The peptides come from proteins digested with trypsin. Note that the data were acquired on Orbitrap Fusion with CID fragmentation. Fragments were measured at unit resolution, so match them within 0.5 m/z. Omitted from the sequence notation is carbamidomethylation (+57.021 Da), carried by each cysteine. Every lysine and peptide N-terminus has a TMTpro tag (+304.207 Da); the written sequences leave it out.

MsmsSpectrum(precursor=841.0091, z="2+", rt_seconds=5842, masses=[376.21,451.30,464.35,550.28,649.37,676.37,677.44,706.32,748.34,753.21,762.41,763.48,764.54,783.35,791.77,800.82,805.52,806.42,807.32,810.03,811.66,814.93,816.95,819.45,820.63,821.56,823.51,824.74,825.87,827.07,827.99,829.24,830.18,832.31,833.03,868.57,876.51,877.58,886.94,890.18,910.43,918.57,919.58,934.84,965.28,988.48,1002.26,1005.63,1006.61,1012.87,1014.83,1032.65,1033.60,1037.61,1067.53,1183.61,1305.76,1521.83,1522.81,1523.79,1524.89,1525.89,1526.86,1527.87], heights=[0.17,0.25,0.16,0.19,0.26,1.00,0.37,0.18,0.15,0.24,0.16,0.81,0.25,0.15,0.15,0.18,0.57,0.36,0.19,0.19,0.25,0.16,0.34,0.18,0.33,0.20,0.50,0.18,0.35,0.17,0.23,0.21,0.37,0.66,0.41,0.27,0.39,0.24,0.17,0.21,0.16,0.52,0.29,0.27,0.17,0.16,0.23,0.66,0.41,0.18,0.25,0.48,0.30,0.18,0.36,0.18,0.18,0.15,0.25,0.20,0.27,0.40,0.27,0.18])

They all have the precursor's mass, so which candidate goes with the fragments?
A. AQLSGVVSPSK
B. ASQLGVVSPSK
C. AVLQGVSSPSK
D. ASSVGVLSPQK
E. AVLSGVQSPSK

Option D.

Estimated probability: 0.99
Fragment matches: 451.30 [y1+], 676.37 [y3+], 763.48 [y4+], 876.51 [y5+], 1032.65 [y7+], 1305.76 [y10+], 376.21 [b1+], 550.28 [b3+], 649.37 [b4+], 706.32 [b5+], 805.52 [b6+], 918.57 [b7+], 1005.63 [b8+], 832.31 [prec-H2O++], 677.44 [y3+ 13C], 764.54 [y4+ 13C], 806.42 [b6+ 13C], 877.58 [y5+ 13C], 919.58 [b7+ 13C], 1006.61 [b8+ 13C], 1033.60 [y7+ 13C]